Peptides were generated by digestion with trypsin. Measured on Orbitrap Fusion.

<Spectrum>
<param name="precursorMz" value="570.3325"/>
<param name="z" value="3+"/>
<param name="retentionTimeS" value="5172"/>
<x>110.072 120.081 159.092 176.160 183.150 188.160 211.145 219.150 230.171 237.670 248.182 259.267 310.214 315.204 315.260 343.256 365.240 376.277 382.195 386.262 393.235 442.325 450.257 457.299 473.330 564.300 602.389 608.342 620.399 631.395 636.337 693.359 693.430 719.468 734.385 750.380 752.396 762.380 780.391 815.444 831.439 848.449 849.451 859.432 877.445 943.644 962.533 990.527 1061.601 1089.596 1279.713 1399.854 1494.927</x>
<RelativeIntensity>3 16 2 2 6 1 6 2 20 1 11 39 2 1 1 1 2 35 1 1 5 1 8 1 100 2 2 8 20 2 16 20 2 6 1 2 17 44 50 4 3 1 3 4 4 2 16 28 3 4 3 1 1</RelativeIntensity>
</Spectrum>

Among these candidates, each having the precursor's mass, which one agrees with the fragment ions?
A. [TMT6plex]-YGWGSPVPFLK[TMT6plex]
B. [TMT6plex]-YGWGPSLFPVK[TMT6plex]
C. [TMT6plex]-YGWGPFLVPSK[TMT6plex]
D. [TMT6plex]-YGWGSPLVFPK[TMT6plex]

The answer is D.

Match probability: 99%
Explained peaks: 120.08 = Imm-F, 159.09 = Imm-W, 183.15 = internal-PL-CO, 211.15 = internal-PL, 230.17 = whole tag, 310.21 = internal-PLV, 365.24 = a1, 376.28 = y1, 393.24 = b1, 450.26 = b2, 473.33 = y2, 602.39 = y3-H2O, 608.34 = a3, 620.40 = y3, 636.34 = b3, 693.36 = b4, 719.47 = y4, 752.40 = a5, 762.38 = b5-H2O, 780.39 = b5, 849.45 = a6, 859.43 = b6-H2O, 877.45 = b6, 962.53 = a7, 990.53 = b7, 1061.60 = a8, 1089.60 = b8